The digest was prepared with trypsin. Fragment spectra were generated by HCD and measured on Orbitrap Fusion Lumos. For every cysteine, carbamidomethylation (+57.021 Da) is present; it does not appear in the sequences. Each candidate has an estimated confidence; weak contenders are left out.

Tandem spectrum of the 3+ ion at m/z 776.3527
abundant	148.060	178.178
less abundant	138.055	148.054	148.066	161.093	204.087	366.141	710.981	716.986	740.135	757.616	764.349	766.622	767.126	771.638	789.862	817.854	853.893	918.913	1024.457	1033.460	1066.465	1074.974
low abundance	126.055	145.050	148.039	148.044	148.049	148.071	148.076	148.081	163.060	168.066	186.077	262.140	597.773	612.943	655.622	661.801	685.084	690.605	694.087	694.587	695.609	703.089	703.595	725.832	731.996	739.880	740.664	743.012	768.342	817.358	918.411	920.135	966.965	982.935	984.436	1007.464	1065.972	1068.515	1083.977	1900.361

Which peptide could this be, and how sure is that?
AACEQLHQQQQQQQEETTAA
Assignment confidence: almost certain

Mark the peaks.
y2 at 161.093; y3 at 262.140; b10++ at 597.773; b11++ at 661.801; b12++ at 725.832; b13++ at 789.862; b14++ at 853.893; b15++ at 918.411; b15++ 13C at 918.913; b16++ at 982.935; b17-H2O++ at 1024.457; b17++ at 1033.460; b18-H2O++ at 1074.974; b18++ at 1083.977